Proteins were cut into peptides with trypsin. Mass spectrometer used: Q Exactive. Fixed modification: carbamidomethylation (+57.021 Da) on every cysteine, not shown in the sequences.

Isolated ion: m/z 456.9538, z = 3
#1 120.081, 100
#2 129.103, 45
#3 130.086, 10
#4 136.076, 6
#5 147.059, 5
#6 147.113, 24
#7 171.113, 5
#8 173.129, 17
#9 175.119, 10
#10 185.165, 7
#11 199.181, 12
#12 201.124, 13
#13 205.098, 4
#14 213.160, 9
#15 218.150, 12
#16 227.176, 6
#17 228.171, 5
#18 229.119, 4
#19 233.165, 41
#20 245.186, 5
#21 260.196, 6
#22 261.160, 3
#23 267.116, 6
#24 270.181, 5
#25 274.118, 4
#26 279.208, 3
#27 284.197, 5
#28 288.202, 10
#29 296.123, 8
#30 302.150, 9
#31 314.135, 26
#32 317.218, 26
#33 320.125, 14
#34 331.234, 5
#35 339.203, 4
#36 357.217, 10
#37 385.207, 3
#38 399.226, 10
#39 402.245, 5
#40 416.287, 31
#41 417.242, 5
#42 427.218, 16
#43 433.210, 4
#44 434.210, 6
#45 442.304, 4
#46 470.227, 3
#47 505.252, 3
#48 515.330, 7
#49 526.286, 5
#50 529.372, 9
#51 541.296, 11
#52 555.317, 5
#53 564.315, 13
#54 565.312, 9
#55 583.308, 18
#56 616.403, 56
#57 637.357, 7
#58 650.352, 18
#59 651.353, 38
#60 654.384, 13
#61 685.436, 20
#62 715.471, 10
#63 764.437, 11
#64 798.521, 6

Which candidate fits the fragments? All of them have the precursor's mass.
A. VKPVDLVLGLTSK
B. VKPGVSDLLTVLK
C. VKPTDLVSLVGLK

VKPTDLVSLVGLK, option C. Count the b and y ions that match: 2 for A, 3 for B and 10 for C.

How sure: almost certain, 99%
Fragment ions: y6 = 616.403, y1-H2O = 129.103, y4 = 416.287, y3 = 317.218, int(PTD) = 314.135, y1 = 147.113, int(PTDL) = 427.218, b6 = 654.384, b5 = 541.296, y7 = 715.471, y1-NH3 = 130.086, y5 = 529.372, int(PTD-H2O) = 296.123, b6-NH3 = 637.357, y2 = 260.196, int(LVG) = 270.181, b2 = 228.171, int(PTDLV) = 526.286